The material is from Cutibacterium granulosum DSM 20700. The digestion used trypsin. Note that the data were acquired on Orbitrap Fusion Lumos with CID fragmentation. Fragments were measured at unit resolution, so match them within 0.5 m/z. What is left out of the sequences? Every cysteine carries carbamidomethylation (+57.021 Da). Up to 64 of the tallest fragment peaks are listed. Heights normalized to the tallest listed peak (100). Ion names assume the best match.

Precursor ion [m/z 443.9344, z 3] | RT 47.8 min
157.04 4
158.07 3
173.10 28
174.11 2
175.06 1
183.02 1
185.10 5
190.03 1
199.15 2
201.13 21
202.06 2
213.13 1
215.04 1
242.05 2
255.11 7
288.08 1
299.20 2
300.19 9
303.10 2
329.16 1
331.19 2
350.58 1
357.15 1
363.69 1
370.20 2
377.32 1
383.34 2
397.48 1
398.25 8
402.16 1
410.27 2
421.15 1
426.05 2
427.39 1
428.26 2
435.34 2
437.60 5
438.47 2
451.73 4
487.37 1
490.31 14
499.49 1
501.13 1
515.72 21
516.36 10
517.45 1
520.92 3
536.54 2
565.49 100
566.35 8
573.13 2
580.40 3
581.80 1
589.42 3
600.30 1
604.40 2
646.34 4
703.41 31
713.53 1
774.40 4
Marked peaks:
157.04: y1-18
173.10: a2
201.13: b2
300.19: b3
410.27: b5-18
428.26: b5
451.73: y9(2+)
515.72: y11(2+)
565.49: y12(2+)
Leading candidate: SLVGALTAVASGKR
ID confidence: 99%
Chemical formula: C57H104N18O18
Calculated monoisotopic mass: 1328.7776 Da
Bonds covered: 3 of 13
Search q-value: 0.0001
From protein: tRNA pseudouridine synthase A (truA, U1ETH1)
Location: 270-283
Protein's organism: Cutibacterium granulosum
Measured neutral mass: 1328.781 Da
Order not shown by the fragments: S1-L2, G4-A5, L6-R14